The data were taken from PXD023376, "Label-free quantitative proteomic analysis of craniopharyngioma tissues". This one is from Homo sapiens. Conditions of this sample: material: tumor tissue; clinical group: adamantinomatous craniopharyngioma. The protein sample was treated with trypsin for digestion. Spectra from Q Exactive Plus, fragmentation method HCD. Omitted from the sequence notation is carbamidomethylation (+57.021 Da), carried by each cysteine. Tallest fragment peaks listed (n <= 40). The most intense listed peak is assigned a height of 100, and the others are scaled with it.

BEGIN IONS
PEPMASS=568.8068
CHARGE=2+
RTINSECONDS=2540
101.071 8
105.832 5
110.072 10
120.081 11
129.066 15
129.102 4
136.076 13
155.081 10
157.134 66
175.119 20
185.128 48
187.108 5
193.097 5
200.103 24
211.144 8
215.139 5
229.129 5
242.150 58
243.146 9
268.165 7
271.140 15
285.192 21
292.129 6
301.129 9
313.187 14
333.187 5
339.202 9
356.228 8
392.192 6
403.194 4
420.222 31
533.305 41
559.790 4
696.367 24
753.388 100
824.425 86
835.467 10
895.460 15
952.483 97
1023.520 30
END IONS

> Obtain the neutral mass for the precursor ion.
Computed: 1135.599 Da. Method: (m/z − 1.00728) × 2.

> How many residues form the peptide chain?
It has 12 residues.

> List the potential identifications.
LAGAAGYISSAR
Assignment confidence: 0.99

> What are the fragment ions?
[(101.071, "int AG-CO"), (129.066, "int AG"), (136.076, "imm. Y"), (157.134, "a2"), (175.119, "y1"), (185.128, "b2"), (200.103, "int AGA"), (229.129, "y2-NH3"), (242.150, "b3"), (271.140, "int AGAA"), (285.192, "a4"), (292.129, "int AGY"), (313.187, "b4"), (333.187, "y3"), (403.194, "y4-NH3"), (420.222, "y4"), (533.305, "y5"), (696.367, "y6"), (753.388, "y7"), (824.425, "y8"), (895.460, "y9"), (952.483, "y10"), (1023.520, "y11")]

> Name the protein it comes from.
Keratin, type I cuticular Ha6 (KRT36, O76013), residues 42 to 53.

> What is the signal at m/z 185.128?
m/z 185.128 is identified as b2, representing the first 2 residues (LA), charge 1+.